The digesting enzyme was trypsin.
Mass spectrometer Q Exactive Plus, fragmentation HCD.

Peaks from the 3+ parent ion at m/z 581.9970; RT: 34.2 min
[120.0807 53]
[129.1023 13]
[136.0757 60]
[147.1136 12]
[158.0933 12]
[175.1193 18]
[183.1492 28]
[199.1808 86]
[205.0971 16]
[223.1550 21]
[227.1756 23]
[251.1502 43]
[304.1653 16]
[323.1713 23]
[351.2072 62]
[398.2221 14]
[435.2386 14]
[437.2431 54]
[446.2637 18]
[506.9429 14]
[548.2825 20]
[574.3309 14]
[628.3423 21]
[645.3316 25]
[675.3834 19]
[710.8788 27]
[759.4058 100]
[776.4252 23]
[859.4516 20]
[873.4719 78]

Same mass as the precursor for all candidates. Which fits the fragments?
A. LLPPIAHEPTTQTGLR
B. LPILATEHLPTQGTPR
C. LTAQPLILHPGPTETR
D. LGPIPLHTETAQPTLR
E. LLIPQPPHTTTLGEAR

A
Matched b and y ions per candidate: 9 for A, 3 for B, 1 for C, 1 for D and 3 for E.

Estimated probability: 0.99
Peaks accounted for: 158.09 y1-NH3 | 175.12 y1 | 199.18 a2 | 227.18 b2 | 437.24 y8 2+ | 548.28 internal PIAHE | 574.33 y5 | 645.33 internal PPIAHE | 675.38 y6 | 710.88 y13 2+ | 759.41 y14 2+ | 776.43 y7 | 873.47 y8